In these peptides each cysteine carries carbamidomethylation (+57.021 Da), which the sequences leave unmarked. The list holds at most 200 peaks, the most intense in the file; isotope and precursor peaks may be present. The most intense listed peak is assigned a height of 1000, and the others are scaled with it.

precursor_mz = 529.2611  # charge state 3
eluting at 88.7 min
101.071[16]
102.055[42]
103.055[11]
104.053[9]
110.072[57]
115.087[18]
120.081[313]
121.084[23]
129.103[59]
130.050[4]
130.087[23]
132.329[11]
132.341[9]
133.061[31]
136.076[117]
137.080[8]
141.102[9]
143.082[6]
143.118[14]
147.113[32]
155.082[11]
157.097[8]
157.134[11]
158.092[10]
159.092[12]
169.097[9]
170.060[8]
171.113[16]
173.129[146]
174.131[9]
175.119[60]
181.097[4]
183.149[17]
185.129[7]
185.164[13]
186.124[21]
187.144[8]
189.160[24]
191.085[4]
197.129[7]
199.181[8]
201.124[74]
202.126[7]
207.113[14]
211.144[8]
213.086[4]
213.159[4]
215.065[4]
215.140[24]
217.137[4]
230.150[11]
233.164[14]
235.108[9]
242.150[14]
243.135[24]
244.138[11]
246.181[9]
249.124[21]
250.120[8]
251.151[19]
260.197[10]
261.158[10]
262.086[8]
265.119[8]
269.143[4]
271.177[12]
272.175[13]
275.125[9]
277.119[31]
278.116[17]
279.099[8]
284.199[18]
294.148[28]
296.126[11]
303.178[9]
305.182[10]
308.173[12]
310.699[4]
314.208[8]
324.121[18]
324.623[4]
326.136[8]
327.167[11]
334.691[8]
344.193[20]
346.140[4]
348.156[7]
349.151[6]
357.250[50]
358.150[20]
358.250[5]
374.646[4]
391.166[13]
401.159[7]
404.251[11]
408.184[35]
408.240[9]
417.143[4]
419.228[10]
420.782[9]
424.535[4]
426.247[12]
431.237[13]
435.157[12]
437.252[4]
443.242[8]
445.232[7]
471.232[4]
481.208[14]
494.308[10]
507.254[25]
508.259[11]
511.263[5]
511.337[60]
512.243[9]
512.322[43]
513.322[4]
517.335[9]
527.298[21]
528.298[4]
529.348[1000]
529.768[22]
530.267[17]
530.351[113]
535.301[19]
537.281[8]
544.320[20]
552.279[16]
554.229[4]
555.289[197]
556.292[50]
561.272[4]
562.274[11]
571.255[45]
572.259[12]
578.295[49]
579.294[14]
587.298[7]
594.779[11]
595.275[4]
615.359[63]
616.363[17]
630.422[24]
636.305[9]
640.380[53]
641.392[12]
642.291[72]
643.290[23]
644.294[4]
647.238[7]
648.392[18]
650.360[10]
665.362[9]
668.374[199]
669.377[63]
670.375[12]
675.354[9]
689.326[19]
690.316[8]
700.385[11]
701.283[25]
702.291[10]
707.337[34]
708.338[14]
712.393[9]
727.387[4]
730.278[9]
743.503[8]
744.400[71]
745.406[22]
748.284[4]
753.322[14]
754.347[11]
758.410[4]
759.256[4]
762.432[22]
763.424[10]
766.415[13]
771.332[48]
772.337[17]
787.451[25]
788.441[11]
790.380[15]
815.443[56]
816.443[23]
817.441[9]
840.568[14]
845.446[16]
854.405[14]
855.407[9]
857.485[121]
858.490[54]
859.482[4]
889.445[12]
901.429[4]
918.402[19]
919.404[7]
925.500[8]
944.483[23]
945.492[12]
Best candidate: RPATELFEAYNM[+15.9949]K
P(correct): 0.99
Modified residues: oxidation on M12; Molecular formula: C70H108N18O22S; Mass error: +0.5 ppm; Matched intensity: 37%; Cleavages seen: 8 of 12; Source protein: Nucleolar complex protein 3 homolog (NOC3L, A0A8V0Z576); Protein positions: 724-736; Organism: Gallus gallus; Neutral mass: 1584.761 Da; Residues whose order the peaks leave open: R1-T4, Y10-N11
Marked peaks: 120.081 is immonium F, 668.374 is b6, 555.289 is b5, 136.076 is immonium Y, 642.291 is y5, 669.377 is b6 isotope, 129.103 is y1-H2O, 815.443 is b7, 640.380 is a6, 556.292 is b5 isotope, 578.295 is y5-CH4SO, 771.332 is y6, 571.255 is y4, 102.055 is immonium E, 707.337 is y6-CH4SO, 147.113 is y1, 277.119 is y2-NH3, 294.148 is y2, 507.254 is y4-CH4SO, 787.451 is a7, 643.290 is y5 isotope, 816.443 is b7 isotope, 130.087 is y1-NH3, 121.084 is immonium F isotope, 944.483 is b8, 527.298 is a5, 344.193 is y3-CH4SO, 918.402 is y7, 772.337 is y6 isotope, 854.405 is y7-CH4SO, 753.322 is y6-H2O, 579.294 is y5-CH4SO isotope, 708.338 is y6-CH4SO isotope, 391.166 is y3-NH3, 945.492 is b8 isotope, 670.375 is b6 2nd isotope, 426.247 is b4, 572.259 is y4 isotope, 308.173 is b3-NH3, 230.150 is y2-CH4SO, 508.259 is y4-CH4SO isotope, 650.360 is b6-H2O, 104.053 is immonium M, 817.441 is b7 2nd isotope, 408.240 is b4-H2O, 855.407 is y7-CH4SO isotope, 537.281 is b5-H2O, 137.080 is immonium Y isotope, 334.691 is b6²⁺, 919.404 is y7 isotope, 348.156 is internal FEA, 349.151 is internal AYN, 554.229 is y4-NH3, 528.298 is a5 isotope, 644.294 is y5 2nd isotope, 269.143 is b5-H2O²⁺

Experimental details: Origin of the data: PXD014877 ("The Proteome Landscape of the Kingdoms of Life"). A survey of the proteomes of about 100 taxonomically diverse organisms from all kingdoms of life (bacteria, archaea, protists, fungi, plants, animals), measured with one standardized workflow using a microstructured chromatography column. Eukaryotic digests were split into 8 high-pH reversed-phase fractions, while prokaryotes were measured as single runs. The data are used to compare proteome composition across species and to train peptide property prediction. Conditions of this sample: organism: Gallus gallus; fraction: high-pH fraction 7. Protease used: trypsin. The mass spectrometer used was Q Exactive, with HCD as the fragmentation method.